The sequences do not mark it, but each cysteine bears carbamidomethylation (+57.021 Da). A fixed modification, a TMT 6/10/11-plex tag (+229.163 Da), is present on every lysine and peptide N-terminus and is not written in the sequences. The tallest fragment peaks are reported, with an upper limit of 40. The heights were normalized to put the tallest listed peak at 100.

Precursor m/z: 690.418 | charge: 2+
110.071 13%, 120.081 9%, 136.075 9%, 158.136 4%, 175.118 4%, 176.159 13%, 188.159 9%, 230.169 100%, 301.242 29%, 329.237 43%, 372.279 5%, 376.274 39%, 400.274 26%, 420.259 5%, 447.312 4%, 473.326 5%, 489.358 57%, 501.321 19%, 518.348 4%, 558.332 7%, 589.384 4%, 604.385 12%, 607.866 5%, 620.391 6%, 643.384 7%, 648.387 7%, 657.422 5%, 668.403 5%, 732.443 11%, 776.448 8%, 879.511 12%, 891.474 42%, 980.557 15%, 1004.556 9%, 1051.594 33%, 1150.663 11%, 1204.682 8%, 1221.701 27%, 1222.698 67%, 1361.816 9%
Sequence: VATFQDLK [almost certain]
PTMs: only the fixed ones
Monoisotopic mass: 1378.8226 Da
Cleavages seen: 7 of 7
Protein: Protein PTHB1 (NEMVEDRAFT_v1g10499, A7STA0)
Position in protein: 330-337
Measured neutral mass: 1378.821 Da
Stretches of unproven order: none
Labelled peaks: 376.274 [y1] | 489.358 [y2] | 604.385 [y3] | 732.443 [y4] | 879.511 [y5] | 980.557 [y6] | 1051.594 [y7] | 329.237 [b1] | 400.274 [b2] | 501.321 [b3] | 648.387 [b4] | 776.448 [b5] | 891.474 [b6] | 1004.556 [b7] | 301.242 [a1] | 372.279 [a2] | 473.326 [a3] | 620.391 [a4] | 120.081 [immonium F] | 230.169 [tag ion]

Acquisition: Sample organism: Nematostella vectensis. Recorded for this sample: material: decellularized mesoglea (extracellular matrix). The protein sample was treated with trypsin for digestion. Spectra were acquired on Q Exactive.